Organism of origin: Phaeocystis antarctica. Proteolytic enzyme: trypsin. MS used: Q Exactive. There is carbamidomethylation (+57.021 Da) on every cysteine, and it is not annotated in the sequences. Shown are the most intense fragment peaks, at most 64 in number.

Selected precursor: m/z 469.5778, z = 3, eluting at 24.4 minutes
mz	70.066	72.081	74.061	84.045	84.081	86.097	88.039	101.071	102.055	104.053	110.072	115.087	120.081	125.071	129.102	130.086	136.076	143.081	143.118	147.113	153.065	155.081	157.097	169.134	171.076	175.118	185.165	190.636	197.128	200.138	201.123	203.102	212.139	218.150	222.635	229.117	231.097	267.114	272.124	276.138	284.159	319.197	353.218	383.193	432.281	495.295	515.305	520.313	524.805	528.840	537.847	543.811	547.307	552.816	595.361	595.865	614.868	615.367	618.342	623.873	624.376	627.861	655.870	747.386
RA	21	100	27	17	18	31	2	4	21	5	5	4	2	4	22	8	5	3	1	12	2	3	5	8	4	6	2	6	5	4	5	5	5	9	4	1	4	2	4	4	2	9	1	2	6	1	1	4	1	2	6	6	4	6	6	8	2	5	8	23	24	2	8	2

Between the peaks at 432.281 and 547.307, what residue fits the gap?
gap=115.026; residue=aspartate (D); residue mass=115.027

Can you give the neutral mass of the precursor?
In daltons, 1405.712, from (m/z − 1.00728) × 3.

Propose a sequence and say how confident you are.
M(ox)KPVSTEADLTAK
Assignment confidence: secure

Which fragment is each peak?
| m/z | ion |
|---|---|
| 70.066 | imm P |
| 72.081 | imm V |
| 74.061 | y1++ |
| 84.045 | imm E-H2O |
| 84.081 | imm K-NH3 |
| 86.097 | imm L/I |
| 88.039 | imm D |
| 102.055 | imm E |
| 104.053 | imm M |
| 129.102 | y1-H2O+ |
| 130.086 | y1-NH3+ |
| 147.113 | y1+ |
| 169.134 | internal-PV-CO |
| 197.128 | internal-PV |
| 200.138 | y2-H2O+ |
| 201.123 | y2-NH3+ |
| 203.102 | internal-TE-CO |
| 212.139 | b2-CH4SO+ |
| 218.150 | y2+ |
| 229.117 | internal-DL |
| 231.097 | internal-TE |
| 276.138 | b2+ |
| 284.159 | internal-PVS |
| 319.197 | y3+ |
| 432.281 | y4+ |
| 495.295 | b5-CH4SO+ |
| 547.307 | y5+ |
| 618.342 | y6+ |
| 747.386 | y7+ |

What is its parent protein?
ABC transporter domain-containing protein (PANT1444_LOCUS2853, A0A7S0E382), residues 110 to 122.

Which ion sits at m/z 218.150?
Assignment for m/z 218.150: y2+, i.e. the last 2 residues (AK), charge 1+.

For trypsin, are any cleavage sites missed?
It has none.